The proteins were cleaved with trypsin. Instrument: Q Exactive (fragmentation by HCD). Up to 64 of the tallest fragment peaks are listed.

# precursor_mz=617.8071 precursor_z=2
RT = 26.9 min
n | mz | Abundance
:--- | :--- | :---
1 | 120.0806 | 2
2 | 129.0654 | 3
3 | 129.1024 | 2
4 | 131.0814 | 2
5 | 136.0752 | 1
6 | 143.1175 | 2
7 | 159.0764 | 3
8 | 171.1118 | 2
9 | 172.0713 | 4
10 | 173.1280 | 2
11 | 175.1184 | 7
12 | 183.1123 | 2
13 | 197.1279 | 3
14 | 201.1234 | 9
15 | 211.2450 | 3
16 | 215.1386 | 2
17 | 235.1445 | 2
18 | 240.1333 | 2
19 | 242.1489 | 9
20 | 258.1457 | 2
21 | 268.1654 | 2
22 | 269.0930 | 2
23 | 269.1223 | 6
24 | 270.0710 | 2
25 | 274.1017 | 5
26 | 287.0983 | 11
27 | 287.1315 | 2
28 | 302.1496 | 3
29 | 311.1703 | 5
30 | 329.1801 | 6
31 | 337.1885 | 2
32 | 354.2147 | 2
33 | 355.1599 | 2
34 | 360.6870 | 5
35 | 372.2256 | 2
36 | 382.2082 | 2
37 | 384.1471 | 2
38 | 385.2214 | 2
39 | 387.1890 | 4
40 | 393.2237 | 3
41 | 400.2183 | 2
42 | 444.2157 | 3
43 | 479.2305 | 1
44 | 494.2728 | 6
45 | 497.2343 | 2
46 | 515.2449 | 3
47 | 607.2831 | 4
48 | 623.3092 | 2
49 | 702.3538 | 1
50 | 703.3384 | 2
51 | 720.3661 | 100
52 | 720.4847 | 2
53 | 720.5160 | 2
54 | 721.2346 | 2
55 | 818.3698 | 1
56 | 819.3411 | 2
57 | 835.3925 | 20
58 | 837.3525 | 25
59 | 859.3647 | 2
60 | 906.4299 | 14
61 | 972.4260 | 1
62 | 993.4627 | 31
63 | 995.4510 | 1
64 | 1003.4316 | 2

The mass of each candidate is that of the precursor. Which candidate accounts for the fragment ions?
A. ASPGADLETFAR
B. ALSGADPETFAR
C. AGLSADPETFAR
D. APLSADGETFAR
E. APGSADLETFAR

AGLSADPETFAR, listed as C. Count of matched b and y ions: 5 for A, 11 for B, 15 for C, 4 for D and 4 for E.

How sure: near certain
Assignments: 175.1184 [y1], 393.2237 [y3], 494.2728 [y4], 623.3092 [y5], 720.3661 [y6], 360.6870 [y6^2], 835.3925 [y7], 906.4299 [y8], 993.4627 [y9], 497.2343 [y9^2], 129.0654 [b2], 242.1489 [b3], 329.1801 [b4], 400.2183 [b5], 515.2449 [b6], 702.3538 [y6-18], 703.3384 [y6-17], 818.3698 [y7-17], 311.1703 [b4-18], 382.2082 [b5-18], 372.2256 [a5], 131.0814 [int SA-28], 143.1175 [int GL-28], 159.0764 [int SA], 171.1118 [int GL], 173.1280 [int LS-28], 183.1123 [int LS-18], 201.1234 [int LS], 240.1333 [int GLS-18], 258.1457 [int GLS], 274.1017 [int SAD], 387.1890 [int LSAD], 120.0806 [imm F]